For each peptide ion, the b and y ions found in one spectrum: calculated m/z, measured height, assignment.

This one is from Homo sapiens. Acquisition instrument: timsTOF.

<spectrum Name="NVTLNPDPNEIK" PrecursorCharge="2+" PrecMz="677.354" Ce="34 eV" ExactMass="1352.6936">
<peaks>
  <p mz="214.12" intensity="17" ann="b2"/>
  <p mz="260.20" intensity="21" ann="y2"/>
  <p mz="315.17" intensity="26" ann="b3"/>
  <p mz="389.24" intensity="12" ann="y3"/>
  <p mz="428.25" intensity="25" ann="b4"/>
  <p mz="503.28" intensity="11" ann="y4"/>
  <p mz="542.29" intensity="35" ann="b5"/>
  <p mz="600.34" intensity="72" ann="y5"/>
  <p mz="639.35" intensity="6" ann="b6"/>
  <p mz="715.36" intensity="12" ann="y6"/>
  <p mz="754.37" intensity="7" ann="b7"/>
  <p mz="812.41" intensity="100" ann="y7"/>
  <p mz="926.46" intensity="61" ann="y8"/>
  <p mz="965.47" intensity="11" ann="b9"/>
  <p mz="1039.54" intensity="31" ann="y9"/>
  <p mz="1140.59" intensity="29" ann="y10"/>
  <p mz="1207.60" intensity="7" ann="b11"/>
</peaks>
</spectrum>

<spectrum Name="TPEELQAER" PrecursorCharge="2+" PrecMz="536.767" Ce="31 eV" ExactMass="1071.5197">
<peaks>
  <p mz="199.11" intensity="2" ann="b2"/>
  <p mz="304.16" intensity="6" ann="y2"/>
  <p mz="328.15" intensity="10" ann="b3"/>
  <p mz="375.20" intensity="22" ann="y3"/>
  <p mz="457.19" intensity="17" ann="b4"/>
  <p mz="503.26" intensity="55" ann="y4"/>
  <p mz="570.28" intensity="9" ann="b5"/>
  <p mz="616.34" intensity="68" ann="y5"/>
  <p mz="698.34" intensity="2" ann="b6"/>
  <p mz="745.38" intensity="66" ann="y6"/>
  <p mz="769.37" intensity="3" ann="b7"/>
  <p mz="874.43" intensity="100" ann="y7"/>
  <p mz="898.42" intensity="2" ann="b8"/>
  <p mz="971.48" intensity="22" ann="y8"/>
</peaks>
</spectrum>

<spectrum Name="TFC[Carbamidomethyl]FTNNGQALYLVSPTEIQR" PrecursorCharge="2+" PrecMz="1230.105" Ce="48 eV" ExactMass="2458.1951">
<peaks>
  <p mz="416.26" intensity="57" ann="y3"/>
  <p mz="657.27" intensity="80" ann="b5"/>
  <p mz="743.40" intensity="100" ann="y6"/>
  <p mz="830.44" intensity="99" ann="y7"/>
  <p mz="929.51" intensity="32" ann="y8"/>
  <p mz="1042.59" intensity="51" ann="y9"/>
  <p mz="1205.65" intensity="79" ann="y10"/>
  <p mz="1389.77" intensity="34" ann="y12"/>
</peaks>
</spectrum>

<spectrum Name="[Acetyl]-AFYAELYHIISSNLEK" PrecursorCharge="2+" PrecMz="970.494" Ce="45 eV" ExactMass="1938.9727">
<peaks>
  <p mz="276.16" intensity="21" ann="y2"/>
  <p mz="389.24" intensity="98" ann="y3"/>
  <p mz="424.19" intensity="100" ann="b3"/>
  <p mz="495.22" intensity="60" ann="b4"/>
  <p mz="503.28" intensity="54" ann="y4"/>
  <p mz="590.31" intensity="71" ann="y5"/>
  <p mz="624.27" intensity="32" ann="b5"/>
  <p mz="677.35" intensity="64" ann="y6"/>
  <p mz="737.35" intensity="43" ann="b6"/>
  <p mz="790.43" intensity="74" ann="y7"/>
  <p mz="903.51" intensity="73" ann="y8"/>
  <p mz="1037.47" intensity="35" ann="b8"/>
  <p mz="1040.57" intensity="38" ann="y9"/>
  <p mz="1150.56" intensity="26" ann="b9"/>
  <p mz="1203.64" intensity="52" ann="y10"/>
  <p mz="1263.64" intensity="37" ann="b10"/>
  <p mz="1316.72" intensity="44" ann="y11"/>
  <p mz="1350.67" intensity="34" ann="b11"/>
  <p mz="1445.76" intensity="22" ann="y12"/>
  <p mz="1516.80" intensity="21" ann="y13"/>
  <p mz="1664.83" intensity="24" ann="b14"/>
</peaks>
</spectrum>

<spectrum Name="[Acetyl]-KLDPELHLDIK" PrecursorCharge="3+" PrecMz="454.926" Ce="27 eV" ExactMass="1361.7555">
<peaks>
  <p mz="260.20" intensity="90" ann="y2"/>
  <p mz="313.19" intensity="62" ann="y5^2"/>
  <p mz="375.22" intensity="35" ann="y3"/>
  <p mz="399.22" intensity="35" ann="b3"/>
  <p mz="438.23" intensity="39" ann="b7^2"/>
  <p mz="482.78" intensity="25" ann="y8^2"/>
  <p mz="488.31" intensity="38" ann="y4"/>
  <p mz="540.29" intensity="56" ann="y9^2"/>
  <p mz="552.29" intensity="50" ann="b9^2"/>
  <p mz="596.83" intensity="57" ann="y10^2"/>
  <p mz="625.32" intensity="100" ann="b5"/>
  <p mz="625.37" intensity="83" ann="y5"/>
  <p mz="738.40" intensity="41" ann="b6"/>
  <p mz="738.45" intensity="68" ann="y6"/>
  <p mz="867.49" intensity="23" ann="y7"/>
  <p mz="875.46" intensity="23" ann="b7"/>
  <p mz="964.55" intensity="23" ann="y8"/>
  <p mz="1103.57" intensity="28" ann="b9"/>
</peaks>
</spectrum>

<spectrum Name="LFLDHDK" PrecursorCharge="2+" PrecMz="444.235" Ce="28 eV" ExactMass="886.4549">
<peaks>
  <p mz="261.16" intensity="11" ann="b2"/>
  <p mz="262.14" intensity="46" ann="y2"/>
  <p mz="399.20" intensity="43" ann="y3"/>
  <p mz="514.23" intensity="65" ann="y4"/>
  <p mz="627.31" intensity="100" ann="y5"/>
  <p mz="741.36" intensity="31" ann="b6"/>
  <p mz="774.38" intensity="51" ann="y6"/>
</peaks>
</spectrum>